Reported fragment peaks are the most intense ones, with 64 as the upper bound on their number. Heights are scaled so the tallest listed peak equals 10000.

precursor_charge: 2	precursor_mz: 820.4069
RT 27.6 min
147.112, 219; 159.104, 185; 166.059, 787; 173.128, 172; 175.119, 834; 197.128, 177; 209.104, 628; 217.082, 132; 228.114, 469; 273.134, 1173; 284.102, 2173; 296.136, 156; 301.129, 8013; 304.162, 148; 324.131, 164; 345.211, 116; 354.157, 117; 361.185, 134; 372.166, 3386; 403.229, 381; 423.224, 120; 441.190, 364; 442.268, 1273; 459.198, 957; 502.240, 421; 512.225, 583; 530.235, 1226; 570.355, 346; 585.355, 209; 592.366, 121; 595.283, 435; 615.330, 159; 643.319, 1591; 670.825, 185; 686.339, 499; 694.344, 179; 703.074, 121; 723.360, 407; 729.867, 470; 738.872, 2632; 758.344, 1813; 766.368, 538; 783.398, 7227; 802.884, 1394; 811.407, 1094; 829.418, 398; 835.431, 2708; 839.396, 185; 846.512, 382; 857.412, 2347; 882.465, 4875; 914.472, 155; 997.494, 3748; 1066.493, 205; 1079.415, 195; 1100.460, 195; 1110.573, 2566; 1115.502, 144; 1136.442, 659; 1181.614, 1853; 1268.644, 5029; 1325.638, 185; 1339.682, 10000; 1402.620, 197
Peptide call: YHASAIDVPGPEVER 0.99
Molecular formula: C72H110N20O24; Calculated monoisotopic mass: 1638.8002 Da; Precursor error: -0.6 ppm; Matched intensity: 82%; Backbone bonds with an ion: 12 of 14; Precursor neutral mass: 1638.799 Da; Residues whose order the peaks leave open: G10-E12
Fragment matches: y(1) at 175.12, int. VP at 197.13, int. HA at 209.10, a(2) at 273.13, int. HAS at 296.14, b(2) at 301.13, y(2) at 304.16, b(3)-H2O at 354.16, b(3) at 372.17, y(3) at 403.23, b(4)-H2O at 441.19, b(4) at 459.20, a(5) at 502.24, b(5)-H2O at 512.23, b(5) at 530.24, b(6) at 643.32, y(6) at 686.34, y(14)-H2O++ at 729.87, y(14)++ at 738.87, b(7) at 758.34, y(7)-NH3 at 766.37, y(7) at 783.40, precursor-H2O++ at 811.41, a(8) at 829.42, b(8)-H2O at 839.40, b(8) at 857.41, y(8) at 882.47, y(9) at 997.49, y(10) at 1110.57, y(11) at 1181.61, y(12) at 1268.64, y(13) at 1339.68

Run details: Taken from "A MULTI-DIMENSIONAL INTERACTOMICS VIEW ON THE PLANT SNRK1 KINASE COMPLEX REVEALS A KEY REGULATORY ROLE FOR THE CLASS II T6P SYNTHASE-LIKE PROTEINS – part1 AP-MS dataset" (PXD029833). Organism: Arabidopsis thaliana. The protease here was trypsin.